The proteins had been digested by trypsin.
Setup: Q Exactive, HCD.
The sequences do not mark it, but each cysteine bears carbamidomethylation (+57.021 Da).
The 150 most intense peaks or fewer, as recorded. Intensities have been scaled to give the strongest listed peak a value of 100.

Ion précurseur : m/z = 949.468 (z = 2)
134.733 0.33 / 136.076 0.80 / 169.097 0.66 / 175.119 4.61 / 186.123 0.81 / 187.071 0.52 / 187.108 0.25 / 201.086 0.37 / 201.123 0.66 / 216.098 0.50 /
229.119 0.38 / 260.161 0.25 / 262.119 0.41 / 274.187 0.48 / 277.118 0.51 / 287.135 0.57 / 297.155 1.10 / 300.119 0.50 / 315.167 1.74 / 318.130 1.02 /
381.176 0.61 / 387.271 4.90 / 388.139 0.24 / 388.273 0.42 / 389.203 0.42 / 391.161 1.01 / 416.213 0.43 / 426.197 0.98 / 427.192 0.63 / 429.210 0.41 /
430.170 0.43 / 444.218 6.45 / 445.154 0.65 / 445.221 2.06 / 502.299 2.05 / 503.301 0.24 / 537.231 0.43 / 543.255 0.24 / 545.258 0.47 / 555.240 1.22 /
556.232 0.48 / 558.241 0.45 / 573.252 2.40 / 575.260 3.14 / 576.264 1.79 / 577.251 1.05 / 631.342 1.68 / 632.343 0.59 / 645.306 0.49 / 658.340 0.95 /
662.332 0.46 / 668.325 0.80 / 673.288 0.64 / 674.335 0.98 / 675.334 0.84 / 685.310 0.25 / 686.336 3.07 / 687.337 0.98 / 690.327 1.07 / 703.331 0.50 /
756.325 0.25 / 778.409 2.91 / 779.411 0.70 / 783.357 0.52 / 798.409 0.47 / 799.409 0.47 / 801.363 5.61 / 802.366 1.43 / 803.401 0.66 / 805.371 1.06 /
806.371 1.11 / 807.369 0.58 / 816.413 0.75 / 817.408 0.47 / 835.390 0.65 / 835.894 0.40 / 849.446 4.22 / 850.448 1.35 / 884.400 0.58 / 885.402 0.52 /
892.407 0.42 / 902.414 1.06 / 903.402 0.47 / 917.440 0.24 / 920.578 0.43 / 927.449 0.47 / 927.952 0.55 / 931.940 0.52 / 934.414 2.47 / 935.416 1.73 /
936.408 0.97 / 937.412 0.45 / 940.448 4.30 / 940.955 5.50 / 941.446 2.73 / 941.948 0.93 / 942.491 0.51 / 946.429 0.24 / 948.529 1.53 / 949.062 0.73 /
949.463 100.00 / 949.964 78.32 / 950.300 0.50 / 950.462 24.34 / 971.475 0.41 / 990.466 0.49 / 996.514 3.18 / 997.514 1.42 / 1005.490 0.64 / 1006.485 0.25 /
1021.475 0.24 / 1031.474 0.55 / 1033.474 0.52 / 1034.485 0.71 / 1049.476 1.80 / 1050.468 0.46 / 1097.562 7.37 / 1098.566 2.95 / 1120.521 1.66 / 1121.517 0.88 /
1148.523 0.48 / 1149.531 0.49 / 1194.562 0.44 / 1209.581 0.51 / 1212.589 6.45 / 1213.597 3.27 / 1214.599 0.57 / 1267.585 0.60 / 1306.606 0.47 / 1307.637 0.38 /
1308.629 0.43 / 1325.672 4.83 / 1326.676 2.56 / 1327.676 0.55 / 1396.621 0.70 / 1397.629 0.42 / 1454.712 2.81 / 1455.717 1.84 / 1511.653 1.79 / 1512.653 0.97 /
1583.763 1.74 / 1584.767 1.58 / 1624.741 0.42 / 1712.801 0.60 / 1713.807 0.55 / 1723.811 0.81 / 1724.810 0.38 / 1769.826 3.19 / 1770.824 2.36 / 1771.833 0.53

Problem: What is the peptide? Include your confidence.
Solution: KGEEELDTFAFEDLVR (0.99)

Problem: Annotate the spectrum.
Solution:
175.12	y1
274.19	y2
387.27	y3
502.30	y4
631.34	y5
778.41	y6
849.45	y7
996.51	y8
1097.56	y9
1212.59	y10
1325.67	y11
1454.71	y12
1583.76	y13
1712.80	y14
1769.83	y15
186.12	b2
315.17	b3
573.25	b5
686.34	b6
801.36	b7
902.41	b8
1049.48	b9
1120.52	b10
1267.59	b11
1396.62	b12
1511.65	b13
756.33	b13²⁺
1624.74	b14
1723.81	b15
169.10	b2-NH3
297.16	b3-H2O
426.20	b4-H2O
555.24	b5-H2O
668.33	b6-H2O
783.36	b7-H2O
884.40	b8-H2O
1031.47	b9-H2O
545.26	a5
658.34	a6
940.96	precursor-NH3²⁺
949.46	precursor²⁺
187.07	internal GE
201.12	internal LD-CO
229.12	internal LD
277.12	internal FE
445.15	internal GEEE
388.27	y3+i
503.30	y4+i
632.34	y5+i
687.34	b6+i
779.41	y6+i
802.37	b7+i
850.45	y7+i
885.40	b8-H2O+i
949.96	precursor²⁺+i
950.46	precursor²⁺+2i
997.51	y8+i
1098.57	y9+i
1121.52	b10+i
1213.60	y10+i
1214.60	y10+2i
1326.68	y11+i
1327.68	y11+2i
1397.63	b12+i
1455.72	y12+i
1512.65	b13+i
1584.77	y13+i
1713.81	y14+i
1724.81	b15+i
1770.82	y15+i
1771.83	y15+2i

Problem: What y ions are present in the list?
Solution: y1, y2, y3, y4, y5, y6, y7, y8, y9, y10, y11, y12, y13, y14 and y15.

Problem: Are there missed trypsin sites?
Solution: Cleavage was missed after K1, for a total of 1.